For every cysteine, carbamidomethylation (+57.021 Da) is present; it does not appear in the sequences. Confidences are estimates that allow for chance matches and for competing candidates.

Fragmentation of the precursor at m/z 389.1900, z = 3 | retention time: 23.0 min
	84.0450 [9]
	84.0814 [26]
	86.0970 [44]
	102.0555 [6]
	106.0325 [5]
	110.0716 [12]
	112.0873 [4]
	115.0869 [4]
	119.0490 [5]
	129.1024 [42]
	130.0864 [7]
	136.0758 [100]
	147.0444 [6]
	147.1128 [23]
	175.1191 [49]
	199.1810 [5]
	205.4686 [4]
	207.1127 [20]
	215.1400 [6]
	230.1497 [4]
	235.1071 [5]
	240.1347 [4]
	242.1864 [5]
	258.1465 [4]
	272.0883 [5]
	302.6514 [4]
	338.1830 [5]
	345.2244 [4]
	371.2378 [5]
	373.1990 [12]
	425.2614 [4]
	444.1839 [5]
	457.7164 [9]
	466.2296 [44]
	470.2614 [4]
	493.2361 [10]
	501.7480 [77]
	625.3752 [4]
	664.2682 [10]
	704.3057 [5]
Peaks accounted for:
m/z 110.07: H immonium
m/z 112.09: R-NH3 immonium
m/z 136.08: Y immonium
m/z 175.12: y1
m/z 207.11: a2
m/z 235.11: b2
m/z 338.18: y2
m/z 373.20: y5(2+)
m/z 457.72: y7-NH3(2+)
m/z 466.23: y7(2+)
m/z 493.24: y8-NH3(2+)
m/z 501.75: y8(2+)
Candidate sequences:
  YAADRNHYR | near certain, 99%
Modifications: none
Elemental formula: C50H72N18O15
Monoisotopic mass: 1164.5425 Da
Intensity explained: 57%
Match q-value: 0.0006
From protein: Y-box-binding protein 1 (YBX1, P67809)
Taxon: Homo sapiens
Observed mass: 1164.548 Da
Order not shown by the fragments: A3-D4, R5-H7

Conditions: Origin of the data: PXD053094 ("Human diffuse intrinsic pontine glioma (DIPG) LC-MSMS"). Sample from Homo sapiens. Experimental condition: material: anti-Flag immunoprecipitate from whole-cell lysate; extract: Flag affinity pull-down, SDS-PAGE gel bands. Cleaved with trypsin. Instrument: Q Exactive HF; fragmentation: HCD.